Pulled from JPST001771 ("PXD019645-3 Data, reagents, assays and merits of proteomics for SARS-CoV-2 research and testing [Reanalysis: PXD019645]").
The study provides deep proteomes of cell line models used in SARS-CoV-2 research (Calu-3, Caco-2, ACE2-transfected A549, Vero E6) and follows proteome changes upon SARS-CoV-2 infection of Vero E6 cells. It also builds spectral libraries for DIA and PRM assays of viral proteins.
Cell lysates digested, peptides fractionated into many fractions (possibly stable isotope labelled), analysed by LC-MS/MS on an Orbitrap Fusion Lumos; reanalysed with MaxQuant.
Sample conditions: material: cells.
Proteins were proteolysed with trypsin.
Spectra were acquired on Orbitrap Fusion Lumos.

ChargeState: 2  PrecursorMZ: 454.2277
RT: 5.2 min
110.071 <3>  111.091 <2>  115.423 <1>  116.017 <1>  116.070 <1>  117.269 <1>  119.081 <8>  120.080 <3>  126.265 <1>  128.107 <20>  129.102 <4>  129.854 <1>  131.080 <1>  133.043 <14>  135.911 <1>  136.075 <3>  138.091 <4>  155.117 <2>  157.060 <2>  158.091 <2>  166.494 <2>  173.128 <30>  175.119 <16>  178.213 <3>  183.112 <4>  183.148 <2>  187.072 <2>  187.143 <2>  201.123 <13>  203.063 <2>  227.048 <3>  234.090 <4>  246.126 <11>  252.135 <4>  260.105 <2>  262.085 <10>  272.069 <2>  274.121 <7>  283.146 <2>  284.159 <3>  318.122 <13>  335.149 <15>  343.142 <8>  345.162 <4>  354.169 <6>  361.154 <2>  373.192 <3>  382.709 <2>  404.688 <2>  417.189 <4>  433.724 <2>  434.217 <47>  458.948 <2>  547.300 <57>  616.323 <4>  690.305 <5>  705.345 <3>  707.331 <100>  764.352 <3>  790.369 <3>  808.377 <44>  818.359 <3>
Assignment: VTC(cam)LVC(cam)R
Estimated confidence: secure
Modified residues: carbamidomethylation on C3 and carbamidomethylation on C6 | Formula: C36H66N12O11S2 | Calculated monoisotopic mass: 906.4415 Da | Mass error: -0.8 ppm | Intensity explained: 79% | Cleavages seen: 6 of 6 | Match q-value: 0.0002 | Neutral mass: 906.441 Da | Order not fixed by the main ion series: none
Fragment annotation: {"y1 +R": 175.119, "y2 +C(cam)": 335.149, "y3 +V": 434.217, "y4 +L": 547.300, "y5 +C(cam)": 707.331, "y5²⁺": 354.169, "y6 +T": 808.377, "b2 +VT": 201.123, "b3 +C(cam)": 361.154, "y1-NH3": 158.091, "y2-NH3": 318.122, "y3-NH3": 417.189, "y5-NH3": 690.305, "y6-H2O": 790.369, "b2-H2O": 183.112, "b3-H2O": 343.142, "a2": 173.128, "internal-TC(cam)-CO": 234.090, "internal-C(cam)L-CO": 246.126, "internal-VC(cam)": 260.105, "internal-TC(cam)": 262.085, "internal-C(cam)L": 274.121, "internal-C(cam)LV": 373.192, "immonium C(cam)": 133.043}